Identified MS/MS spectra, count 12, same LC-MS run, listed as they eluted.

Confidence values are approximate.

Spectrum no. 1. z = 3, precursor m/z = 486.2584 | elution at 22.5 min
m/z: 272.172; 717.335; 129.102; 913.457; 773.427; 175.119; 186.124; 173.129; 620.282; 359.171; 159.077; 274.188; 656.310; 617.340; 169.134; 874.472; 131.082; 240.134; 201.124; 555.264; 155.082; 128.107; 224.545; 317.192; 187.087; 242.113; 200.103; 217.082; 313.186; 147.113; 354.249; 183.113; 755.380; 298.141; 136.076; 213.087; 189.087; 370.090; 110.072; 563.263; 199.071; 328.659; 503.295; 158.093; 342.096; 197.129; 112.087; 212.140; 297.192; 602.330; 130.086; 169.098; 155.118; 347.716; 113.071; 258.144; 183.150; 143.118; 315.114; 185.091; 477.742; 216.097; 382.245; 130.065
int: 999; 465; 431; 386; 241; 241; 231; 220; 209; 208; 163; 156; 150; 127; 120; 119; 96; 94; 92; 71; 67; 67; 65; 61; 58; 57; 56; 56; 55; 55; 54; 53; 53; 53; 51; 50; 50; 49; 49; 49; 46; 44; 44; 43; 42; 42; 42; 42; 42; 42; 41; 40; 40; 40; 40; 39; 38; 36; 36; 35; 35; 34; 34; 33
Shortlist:
  TGTVGKPVPGC[Carbamidomethyl]EVR (secure, 99%)
Share of listed intensity explained: 34% | Cleavages seen: 7 of 13
Peak labels:
- 112.09: imm(R-NH3)
- 131.08: a2
- 158.09: y1-NH3
- 159.08: b2
- 175.12: y1
- 240.13: internal GTV-H2O
- 242.11: b3-H2O
- 258.14: internal GTV
- 274.19: y2
- 315.11: internal PGC[Carbamidomethyl]
- 359.17: y6^2
- 382.25: internal VGKP
- 563.26: y4
- 620.28: y5
- 717.34: y6
- 913.46: y8

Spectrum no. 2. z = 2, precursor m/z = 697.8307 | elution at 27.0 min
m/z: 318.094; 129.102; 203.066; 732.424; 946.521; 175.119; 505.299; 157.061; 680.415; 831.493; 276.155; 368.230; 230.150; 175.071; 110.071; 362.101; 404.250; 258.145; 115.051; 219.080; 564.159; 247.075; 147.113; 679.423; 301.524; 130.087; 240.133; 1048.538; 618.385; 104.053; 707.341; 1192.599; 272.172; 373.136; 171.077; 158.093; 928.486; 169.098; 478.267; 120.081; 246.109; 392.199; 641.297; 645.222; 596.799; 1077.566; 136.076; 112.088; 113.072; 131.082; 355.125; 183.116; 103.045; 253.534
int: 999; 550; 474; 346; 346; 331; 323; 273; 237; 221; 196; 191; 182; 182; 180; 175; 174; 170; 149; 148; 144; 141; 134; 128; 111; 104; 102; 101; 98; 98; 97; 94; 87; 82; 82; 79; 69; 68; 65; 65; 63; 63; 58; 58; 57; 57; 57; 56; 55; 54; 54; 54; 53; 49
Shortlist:
  SDDMDVNITKEK (secure, 99%)
Share of listed intensity explained: 64% | Cleavages seen: 10 of 11 | Protein: Large ribosomal subunit assembly factor BipA (typA, A0ABY6IB10)
Peak labels:
- 104.05: imm(M)
- 129.10: y1-H2O
- 130.09: y1-NH3
- 147.11: y1
- 175.07: a2
- 203.07: b2
- 219.08: internal DM-CO
- 230.15: internal TK
- 247.08: internal DM
- 258.15: y2-H2O
- 276.16: y2
- 318.09: b3
- 362.10: internal DDM
- 404.25: y3
- 505.30: y4
- 564.16: b5
- 596.80: y10^2
- 618.39: y5
- 645.22: b6-H2O
- 732.42: y6
- 831.49: y7
- 946.52: y8
- 1077.57: y9
- 1192.60: y10

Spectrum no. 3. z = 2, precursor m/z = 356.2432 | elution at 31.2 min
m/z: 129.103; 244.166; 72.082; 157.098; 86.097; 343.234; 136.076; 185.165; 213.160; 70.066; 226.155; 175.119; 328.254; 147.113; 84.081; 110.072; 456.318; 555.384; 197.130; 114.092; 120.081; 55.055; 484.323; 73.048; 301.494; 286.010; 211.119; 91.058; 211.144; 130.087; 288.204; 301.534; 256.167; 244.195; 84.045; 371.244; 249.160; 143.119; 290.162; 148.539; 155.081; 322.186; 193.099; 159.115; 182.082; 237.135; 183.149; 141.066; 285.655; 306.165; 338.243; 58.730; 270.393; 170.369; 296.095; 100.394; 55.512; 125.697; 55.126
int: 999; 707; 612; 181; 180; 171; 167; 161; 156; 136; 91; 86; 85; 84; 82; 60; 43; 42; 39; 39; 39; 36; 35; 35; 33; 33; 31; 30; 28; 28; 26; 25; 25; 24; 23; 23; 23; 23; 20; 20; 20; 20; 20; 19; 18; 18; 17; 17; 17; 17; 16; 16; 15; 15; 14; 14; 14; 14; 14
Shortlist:
  GVVIVPK (secure, 99%)
Share of listed intensity explained: 75% | Cleavages seen: 5 of 6 | Protein: Probable transcriptional regulatory protein OGH68_06250 (OGH68_06250, A0ABY6I4B4)
Peak labels:
- 70.07: imm(P)
- 72.08: imm(V)
- 84.08: imm(K-NH3)
- 86.10: imm(L/I)
- 129.10: a2
- 130.09: y1-NH3
- 147.11: y1
- 157.10: b2
- 185.17: internal VI-CO
- 197.13: internal VP
- 213.16: internal VI
- 226.16: y2-H2O
- 244.17: y2
- 256.17: b3
- 343.23: y3
- 456.32: y4
- 555.38: y5

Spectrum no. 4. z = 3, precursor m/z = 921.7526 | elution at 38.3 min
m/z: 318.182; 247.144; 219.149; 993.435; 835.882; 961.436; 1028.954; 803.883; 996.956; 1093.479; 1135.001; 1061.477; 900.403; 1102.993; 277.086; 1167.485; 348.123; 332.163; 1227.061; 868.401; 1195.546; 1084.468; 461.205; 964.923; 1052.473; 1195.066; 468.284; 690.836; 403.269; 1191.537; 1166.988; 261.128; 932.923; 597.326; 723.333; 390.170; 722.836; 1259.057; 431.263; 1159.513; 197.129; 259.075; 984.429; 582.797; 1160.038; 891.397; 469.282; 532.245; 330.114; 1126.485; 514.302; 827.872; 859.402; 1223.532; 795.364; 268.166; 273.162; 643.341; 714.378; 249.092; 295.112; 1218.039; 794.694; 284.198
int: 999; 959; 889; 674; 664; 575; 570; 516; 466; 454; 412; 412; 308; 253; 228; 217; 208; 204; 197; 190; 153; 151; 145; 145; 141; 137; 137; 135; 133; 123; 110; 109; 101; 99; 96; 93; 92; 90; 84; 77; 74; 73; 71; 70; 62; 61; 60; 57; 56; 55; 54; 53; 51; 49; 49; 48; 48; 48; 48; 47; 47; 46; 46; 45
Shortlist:
  FVALM[Oxidation]EAGEEPESEAAM[Oxidation]AAAEEHRR (probable, 90%)
Share of listed intensity explained: 85% | Cleavages seen: 11 of 24
Peak labels:
- 219.15: a2
- 247.14: b2
- 249.09: internal M[Oxidation]E-CO
- 259.08: internal M[Oxidation]E-H2O
- 261.13: internal LM[Oxidation]
- 277.09: internal M[Oxidation]E
- 284.20: internal VAL
- 318.18: b3
- 330.11: internal M[Oxidation]EA-H2O
- 332.16: internal ALM[Oxidation]
- 348.12: internal M[Oxidation]EA
- 390.17: internal LM[Oxidation]E
- 403.27: a4
- 431.26: b4
- 461.21: internal ALM[Oxidation]E
- 468.28: y3
- 514.30: b5-CH4SO
- 597.33: y4
- 643.34: b6-CH4SO
- 690.84: y13-CH4SO^2
- 714.38: b7-CH4SO
- 722.84: y13^2
- 723.33: y13^2 iso1
- 803.88: y15-CH4SO^2
- 835.88: y15^2
- 868.40: y16-CH4SO^2
- 891.40: y16-H2O^2
- 900.40: y16^2
- 932.92: y17-CH4SO^2
- 961.44: y18-CH4SO^2
- 964.92: y17^2
- 984.43: y18-H2O^2
- 993.44: y18^2
- 996.96: y19-CH4SO^2
- 1028.95: y19^2
- 1084.47: y20-H2O^2
- 1093.48: b10
- 1135.00: y21-CH4SO^2
- 1166.99: y21^2
- 1167.49: y21^2 iso1
- 1191.54: y22-CH4SO^2
- 1223.53: y22^2
- 1227.06: y23-CH4SO^2
- 1259.06: y23^2

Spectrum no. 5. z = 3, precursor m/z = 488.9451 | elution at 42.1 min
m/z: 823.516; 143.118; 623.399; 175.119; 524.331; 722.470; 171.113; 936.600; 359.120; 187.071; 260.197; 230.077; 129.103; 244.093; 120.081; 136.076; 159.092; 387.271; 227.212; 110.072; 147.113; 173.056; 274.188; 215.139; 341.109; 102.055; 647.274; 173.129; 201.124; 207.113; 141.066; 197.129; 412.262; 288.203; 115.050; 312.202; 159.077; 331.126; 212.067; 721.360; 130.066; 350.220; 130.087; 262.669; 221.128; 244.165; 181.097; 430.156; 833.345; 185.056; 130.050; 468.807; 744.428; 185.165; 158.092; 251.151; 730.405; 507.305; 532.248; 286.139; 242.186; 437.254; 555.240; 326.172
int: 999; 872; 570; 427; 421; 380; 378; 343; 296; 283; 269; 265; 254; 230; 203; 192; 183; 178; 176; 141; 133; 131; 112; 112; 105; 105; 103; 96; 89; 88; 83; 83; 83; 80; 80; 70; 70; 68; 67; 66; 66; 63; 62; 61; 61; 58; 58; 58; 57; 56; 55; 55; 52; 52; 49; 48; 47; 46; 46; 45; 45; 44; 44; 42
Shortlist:
  VADGGEITVVHLVR (secure, 99%)
Share of listed intensity explained: 71% | Cleavages seen: 10 of 13
Peak labels:
- 102.06: imm(E)
- 110.07: imm(H)
- 115.05: internal GG
- 143.12: a2
- 158.09: y1-NH3
- 159.08: internal AD-CO
- 171.11: b2
- 173.06: internal DG
- 173.13: internal TV-CO
- 175.12: y1
- 187.07: internal AD
- 197.13: internal IT-H2O
- 201.12: internal TV
- 215.14: internal IT
- 230.08: internal DGG
- 244.09: internal ADG
- 251.15: internal HL
- 262.67: y4^2
- 274.19: y2
- 286.14: b3
- 312.20: y5^2
- 350.22: internal VHL
- 359.12: internal DGGE
- 387.27: y3
- 412.26: y7^2
- 437.25: internal TVVH
- 468.81: y8^2
- 507.31: y4-NH3
- 524.33: y4
- 623.40: y5
- 722.47: y6
- 823.52: y7
- 936.60: y8

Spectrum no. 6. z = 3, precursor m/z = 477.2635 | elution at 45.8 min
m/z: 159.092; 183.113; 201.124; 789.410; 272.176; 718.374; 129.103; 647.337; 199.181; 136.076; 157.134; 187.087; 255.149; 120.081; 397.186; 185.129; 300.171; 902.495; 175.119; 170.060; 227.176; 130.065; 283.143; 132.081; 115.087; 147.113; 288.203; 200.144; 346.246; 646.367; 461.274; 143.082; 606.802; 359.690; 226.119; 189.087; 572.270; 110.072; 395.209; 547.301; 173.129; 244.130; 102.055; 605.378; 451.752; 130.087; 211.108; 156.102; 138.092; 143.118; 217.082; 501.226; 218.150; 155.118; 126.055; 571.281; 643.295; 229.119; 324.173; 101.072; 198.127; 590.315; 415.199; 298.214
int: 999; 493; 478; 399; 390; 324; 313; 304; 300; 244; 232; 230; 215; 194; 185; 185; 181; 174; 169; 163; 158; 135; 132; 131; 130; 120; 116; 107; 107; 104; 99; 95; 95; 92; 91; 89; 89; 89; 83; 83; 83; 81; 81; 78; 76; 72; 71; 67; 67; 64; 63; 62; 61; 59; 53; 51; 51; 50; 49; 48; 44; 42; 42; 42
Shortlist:
  EVWLLAAGEDKAK (secure, 99%)
Share of listed intensity explained: 44% | Cleavages seen: 11 of 12
Peak labels:
- 102.06: a1
- 129.10: y1-H2O
- 130.09: y1-NH3
- 147.11: y1
- 159.09: imm(W)
- 201.12: a2
- 211.11: b2-H2O
- 218.15: y2
- 229.12: b2
- 298.21: internal LLA
- 324.17: y6^2
- 346.25: y3
- 359.69: y7^2
- 395.21: y8^2
- 397.19: b3-H2O
- 415.20: b3
- 451.75: y9^2
- 461.27: y4
- 590.32: y5
- 647.34: y6
- 718.37: y7
- 789.41: y8
- 902.50: y9

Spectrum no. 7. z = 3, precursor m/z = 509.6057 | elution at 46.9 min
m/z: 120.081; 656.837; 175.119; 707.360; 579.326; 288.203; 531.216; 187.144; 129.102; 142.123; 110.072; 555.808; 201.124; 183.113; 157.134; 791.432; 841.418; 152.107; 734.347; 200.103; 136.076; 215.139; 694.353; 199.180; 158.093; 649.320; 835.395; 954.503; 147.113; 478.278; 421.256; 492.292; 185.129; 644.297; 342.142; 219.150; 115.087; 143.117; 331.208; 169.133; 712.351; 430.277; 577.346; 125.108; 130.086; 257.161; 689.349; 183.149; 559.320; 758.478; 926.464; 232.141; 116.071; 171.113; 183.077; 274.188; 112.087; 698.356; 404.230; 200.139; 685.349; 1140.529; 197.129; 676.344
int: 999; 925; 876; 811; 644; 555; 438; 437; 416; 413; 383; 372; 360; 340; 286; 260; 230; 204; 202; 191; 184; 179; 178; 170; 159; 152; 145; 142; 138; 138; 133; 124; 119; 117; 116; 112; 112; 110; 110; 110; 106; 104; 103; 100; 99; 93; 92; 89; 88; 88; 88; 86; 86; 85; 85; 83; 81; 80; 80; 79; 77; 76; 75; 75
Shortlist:
  LTSDRIFDSAFVR (secure, 99%)
Share of listed intensity explained: 48% | Cleavages seen: 11 of 12
Peak labels:
- 112.09: imm(R-NH3)
- 120.08: imm(F)
- 158.09: y1-NH3
- 175.12: y1
- 187.14: a2
- 197.13: b2-H2O
- 215.14: b2
- 257.16: y2-NH3
- 274.19: y2
- 404.23: y3-NH3
- 421.26: y3
- 492.29: y4
- 555.81: y9^2
- 579.33: y5
- 656.84: y11^2
- 676.34: y6-H2O
- 694.35: y6
- 698.36: y12-H2O^2
- 707.36: y12^2
- 841.42: y7
- 954.50: y8

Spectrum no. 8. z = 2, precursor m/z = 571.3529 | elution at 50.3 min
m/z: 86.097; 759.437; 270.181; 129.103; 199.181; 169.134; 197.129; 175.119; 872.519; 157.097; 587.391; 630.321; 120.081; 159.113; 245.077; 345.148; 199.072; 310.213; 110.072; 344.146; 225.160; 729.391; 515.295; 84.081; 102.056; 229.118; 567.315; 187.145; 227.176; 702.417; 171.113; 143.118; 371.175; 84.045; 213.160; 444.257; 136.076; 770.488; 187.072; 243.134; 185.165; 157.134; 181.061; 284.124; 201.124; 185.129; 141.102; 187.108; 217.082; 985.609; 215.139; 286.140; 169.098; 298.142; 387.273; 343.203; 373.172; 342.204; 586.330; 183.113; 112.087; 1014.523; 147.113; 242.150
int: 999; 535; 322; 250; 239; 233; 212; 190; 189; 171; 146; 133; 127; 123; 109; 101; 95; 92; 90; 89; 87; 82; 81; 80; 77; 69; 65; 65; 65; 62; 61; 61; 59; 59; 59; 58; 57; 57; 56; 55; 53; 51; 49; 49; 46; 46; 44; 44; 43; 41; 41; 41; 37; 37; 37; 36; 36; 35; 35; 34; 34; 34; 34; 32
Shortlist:
  GVLIGDTVVLR (secure, 99%)
Share of listed intensity explained: 57% | Cleavages seen: 7 of 10 | Protein: DNA ligase (ligA, A0ABY6IFE1)
Peak labels:
- 86.10: imm(L/I)
- 112.09: imm(R-NH3)
- 129.10: a2
- 143.12: internal IG-CO
- 157.10: b2
- 171.11: internal IG
- 175.12: y1
- 183.11: internal TV-H2O
- 185.17: internal VL-CO
- 199.07: internal DT-H2O
- 199.18: internal LI-CO
- 201.12: internal TV
- 213.16: internal VL
- 217.08: internal DT
- 227.18: internal LI
- 270.18: b3
- 286.14: internal IGD
- 343.20: y6-NH3^2
- 373.17: internal GDTV
- 387.27: y3
- 587.39: y5
- 702.42: y6
- 759.44: y7
- 872.52: y8
- 985.61: y9

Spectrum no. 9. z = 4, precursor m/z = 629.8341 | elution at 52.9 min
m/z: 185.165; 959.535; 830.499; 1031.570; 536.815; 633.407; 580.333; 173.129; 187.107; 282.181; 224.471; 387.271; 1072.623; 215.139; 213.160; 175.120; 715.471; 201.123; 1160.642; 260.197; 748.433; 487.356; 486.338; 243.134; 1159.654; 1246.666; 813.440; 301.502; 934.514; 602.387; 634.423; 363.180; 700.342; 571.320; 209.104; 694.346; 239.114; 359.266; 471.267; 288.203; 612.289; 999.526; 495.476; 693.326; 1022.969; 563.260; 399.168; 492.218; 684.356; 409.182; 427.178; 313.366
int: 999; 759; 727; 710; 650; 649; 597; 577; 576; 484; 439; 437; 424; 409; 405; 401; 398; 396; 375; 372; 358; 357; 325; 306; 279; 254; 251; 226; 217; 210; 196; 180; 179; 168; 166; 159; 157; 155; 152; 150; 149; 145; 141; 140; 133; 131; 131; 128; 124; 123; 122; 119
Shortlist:
  VLEAAHTAPSVGHSQPWDFVVIR (probable, 90%)
Share of listed intensity explained: 32% | Cleavages seen: 10 of 22 | Protein: Nicotinate-nucleotide--dimethylbenzimidazole phosphoribosyltransferase (cobT, A0ABY6I4E2)
Peak labels:
- 175.12: y1
- 185.17: a2
- 213.16: b2
- 288.20: y2
- 387.27: y3
- 399.17: internal PWD
- 409.18: internal EAAH
- 486.34: y4
- 571.32: y9-H2O^2
- 633.41: y5
- 748.43: y6
- 934.51: y7
- 1031.57: y8
- 1246.67: y10

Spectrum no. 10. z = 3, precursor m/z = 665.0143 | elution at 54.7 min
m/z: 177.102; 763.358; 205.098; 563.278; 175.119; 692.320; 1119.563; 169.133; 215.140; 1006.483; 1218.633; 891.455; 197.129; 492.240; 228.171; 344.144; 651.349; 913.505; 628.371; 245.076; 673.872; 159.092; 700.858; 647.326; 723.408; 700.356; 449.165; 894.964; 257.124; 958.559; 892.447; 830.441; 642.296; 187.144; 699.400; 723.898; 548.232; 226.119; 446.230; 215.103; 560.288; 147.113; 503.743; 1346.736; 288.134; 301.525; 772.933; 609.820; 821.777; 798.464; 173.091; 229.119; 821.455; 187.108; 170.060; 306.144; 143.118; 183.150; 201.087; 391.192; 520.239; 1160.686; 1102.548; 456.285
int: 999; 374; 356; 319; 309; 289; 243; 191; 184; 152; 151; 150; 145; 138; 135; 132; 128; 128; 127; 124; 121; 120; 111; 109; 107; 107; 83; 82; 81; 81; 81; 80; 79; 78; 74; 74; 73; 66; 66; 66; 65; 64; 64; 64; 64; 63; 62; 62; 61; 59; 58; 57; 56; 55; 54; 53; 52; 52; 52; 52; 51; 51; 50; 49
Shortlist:
  GFEDVVKVLDKAEATSER (secure, 99%)
Share of listed intensity explained: 70% | Cleavages seen: 15 of 17 | Protein: Xaa-Pro aminopeptidase (OGH68_18235, A0ABY6IHQ5)
Peak labels:
- 173.09: internal AT
- 175.12: y1
- 177.10: a2
- 187.11: internal DV-CO
- 201.09: internal AE
- 205.10: b2
- 215.10: internal DV
- 228.17: internal VK
- 229.12: internal LD
- 245.08: internal ED
- 306.14: a3
- 344.14: internal EDV
- 391.19: y3
- 446.23: y8^2
- 449.17: b4
- 456.29: internal KVLD
- 492.24: y4
- 503.74: y9^2
- 520.24: a5
- 548.23: b5
- 560.29: y10^2
- 563.28: y5
- 609.82: y11^2
- 651.35: b12^2
- 673.87: y12^2
- 692.32: y6
- 723.41: y13^2
- 763.36: y7
- 772.93: y14^2
- 821.46: y15-H2O^2
- 830.44: y15^2
- 891.46: y8
- 894.96: y16^2
- 1006.48: y9
- 1102.55: y10-NH3
- 1119.56: y10
- 1218.63: y11
- 1346.74: y12

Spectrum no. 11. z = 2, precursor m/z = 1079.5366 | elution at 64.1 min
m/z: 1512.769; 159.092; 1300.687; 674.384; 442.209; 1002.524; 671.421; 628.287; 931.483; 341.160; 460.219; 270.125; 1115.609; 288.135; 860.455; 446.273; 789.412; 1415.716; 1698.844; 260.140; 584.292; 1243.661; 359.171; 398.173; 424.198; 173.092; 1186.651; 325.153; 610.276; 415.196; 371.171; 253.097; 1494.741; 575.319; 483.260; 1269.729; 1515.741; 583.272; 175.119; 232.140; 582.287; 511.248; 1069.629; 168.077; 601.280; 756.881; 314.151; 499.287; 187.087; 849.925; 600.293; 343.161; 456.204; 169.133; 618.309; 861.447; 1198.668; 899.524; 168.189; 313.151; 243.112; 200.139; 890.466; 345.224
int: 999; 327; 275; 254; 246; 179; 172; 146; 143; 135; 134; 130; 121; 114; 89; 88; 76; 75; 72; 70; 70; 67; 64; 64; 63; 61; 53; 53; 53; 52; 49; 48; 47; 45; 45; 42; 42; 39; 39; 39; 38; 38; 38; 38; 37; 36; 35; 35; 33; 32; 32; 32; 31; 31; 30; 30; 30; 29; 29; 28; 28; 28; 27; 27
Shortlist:
  ATWTWPDGGALAAADVETLGR (secure, 99%)
Share of listed intensity explained: 75% | Cleavages seen: 19 of 20
Peak labels:
- 159.09: imm(W)
- 173.09: b2
- 175.12: y1
- 232.14: y2
- 260.14: internal TW-CO
- 270.13: internal TW-H2O
- 288.14: internal TW
- 341.16: b3-H2O
- 345.22: y3
- 359.17: b3
- 442.21: b4-H2O
- 446.27: y4
- 460.22: b4
- 511.25: internal PDGGAL
- 575.32: y5
- 628.29: b5-H2O
- 674.38: y6
- 756.88: y16^2
- 789.41: y7
- 849.93: y17^2
- 860.46: y8
- 931.48: y9
- 1002.52: y10
- 1115.61: y11
- 1186.65: y12
- 1243.66: y13
- 1300.69: y14
- 1415.72: y15
- 1494.74: y16-H2O
- 1512.77: y16
- 1698.84: y17

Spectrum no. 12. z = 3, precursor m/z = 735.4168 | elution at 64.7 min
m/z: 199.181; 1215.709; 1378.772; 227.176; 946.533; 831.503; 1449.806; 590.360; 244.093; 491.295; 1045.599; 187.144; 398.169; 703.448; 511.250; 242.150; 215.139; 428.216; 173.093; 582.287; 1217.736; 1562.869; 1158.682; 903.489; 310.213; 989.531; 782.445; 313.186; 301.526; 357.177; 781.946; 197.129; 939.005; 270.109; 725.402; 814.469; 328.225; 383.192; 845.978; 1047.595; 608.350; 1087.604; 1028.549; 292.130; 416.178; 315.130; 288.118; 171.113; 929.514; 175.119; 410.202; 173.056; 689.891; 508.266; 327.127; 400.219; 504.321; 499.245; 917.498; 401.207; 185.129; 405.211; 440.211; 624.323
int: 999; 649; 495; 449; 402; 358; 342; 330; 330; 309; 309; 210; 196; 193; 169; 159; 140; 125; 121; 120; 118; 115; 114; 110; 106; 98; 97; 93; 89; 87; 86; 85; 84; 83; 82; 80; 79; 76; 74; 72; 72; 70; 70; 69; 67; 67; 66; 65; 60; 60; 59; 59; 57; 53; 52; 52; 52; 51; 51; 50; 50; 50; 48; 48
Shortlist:
  ILTADGALAYGLVDQIVSTRK (secure, 99%)
Share of listed intensity explained: 83% | Cleavages seen: 15 of 20
Peak labels:
- 171.11: internal GL
- 173.06: internal DG
- 173.09: internal TA
- 185.13: internal AL
- 187.14: internal LT-CO
- 197.13: internal LT-H2O
- 199.18: a2
- 215.14: internal LT
- 227.18: b2
- 242.15: internal QI
- 244.09: internal DQ
- 270.11: internal TAD-H2O
- 288.12: internal TAD
- 292.13: internal AYG
- 310.21: b3-H2O
- 313.19: internal GALA
- 315.13: internal ADGA
- 328.23: b3
- 357.18: internal DQI
- 405.21: internal LAYG
- 491.30: y4
- 590.36: y5
- 608.35: y11^2
- 689.89: y12^2
- 703.45: y6
- 725.40: y13^2
- 781.95: y14^2
- 782.45: y14^2 iso1
- 814.47: y7-NH3
- 831.50: y7
- 845.98: y16^2
- 903.49: y17^2
- 929.51: y8-NH3
- 939.01: y18^2
- 946.53: y8
- 989.53: b10
- 1028.55: b11-H2O
- 1045.60: y9
- 1158.68: y10
- 1215.71: y11
- 1378.77: y12
- 1449.81: y13
- 1562.87: y14

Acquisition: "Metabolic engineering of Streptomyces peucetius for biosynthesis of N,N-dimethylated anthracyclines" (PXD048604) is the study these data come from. organism=Streptomyces peucetius subsp. caesius. Protease for the digest: trypsin. Instrument = Q Exactive HF; fragmentation = HCD.